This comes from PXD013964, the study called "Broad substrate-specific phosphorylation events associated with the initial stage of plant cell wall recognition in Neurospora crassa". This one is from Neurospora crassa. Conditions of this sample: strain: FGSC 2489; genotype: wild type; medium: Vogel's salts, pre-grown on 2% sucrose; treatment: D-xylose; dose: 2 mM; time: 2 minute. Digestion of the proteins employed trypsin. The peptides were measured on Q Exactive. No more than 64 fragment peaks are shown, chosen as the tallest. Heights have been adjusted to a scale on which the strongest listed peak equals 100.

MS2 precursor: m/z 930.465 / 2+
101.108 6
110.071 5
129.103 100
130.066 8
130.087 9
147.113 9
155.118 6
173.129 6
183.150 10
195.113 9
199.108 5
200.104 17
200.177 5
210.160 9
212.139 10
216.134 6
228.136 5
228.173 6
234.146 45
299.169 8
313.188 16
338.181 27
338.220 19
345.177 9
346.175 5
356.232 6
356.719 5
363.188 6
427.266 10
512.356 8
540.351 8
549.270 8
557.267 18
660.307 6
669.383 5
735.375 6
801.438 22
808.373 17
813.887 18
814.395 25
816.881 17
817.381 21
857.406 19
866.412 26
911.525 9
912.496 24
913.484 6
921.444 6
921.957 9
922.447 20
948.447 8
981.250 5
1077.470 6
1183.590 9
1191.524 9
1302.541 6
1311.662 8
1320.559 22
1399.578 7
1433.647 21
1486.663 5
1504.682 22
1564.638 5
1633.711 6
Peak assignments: y1 +K (147.113), y2 +S (234.146), y3 +E (363.188), y4 +W (549.270), y7 +RDQ (948.447), y9 +NE (1191.524), y10 +E (1320.559), y11 +L (1433.647), y12 +A (1504.682), y13 2+ +Q (816.881), y14 2+ +V (866.412), b2 +KV (228.173), b3 +Q (356.232), b4 +A (427.266), b5 +L (540.351), b6 +E (669.383), b8 +NE (912.496), b10 +RD (1183.590), b11 +Q (1311.662), b13 2+ +WE (813.887), b14 2+ +S (857.406), y1-H2O (129.103), y1-NH3 (130.087), y2-H2O (216.134), y3-H2O (345.177), y5-NH3 (660.307), y12-H2O (1486.663), y13-NH3 2+ (808.373), b2-H2O (210.160), b3-H2O (338.220), a1 (101.108), a2 (200.177), a5 (512.356), parent-H2O 2+ (921.444), parent-NH3 2+ (921.957), int. QA (200.104), int. VQA (299.169), int. QAL (313.188), b13 2+ M+1 (814.395), y13 2+ M+1 (817.381)
Proposed sequence: KVQALENERDQWESK, probability 0.99
Modifications: none
Calculated monoisotopic mass: 1858.9173 Da
Bonds covered: 12 of 14
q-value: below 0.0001
From protein: Tropomyosin (tpm, V5ILA3)
Residues: 122-136
Neutral mass: 1858.915 Da
Stretches of unproven order: N7-E8, R9-D10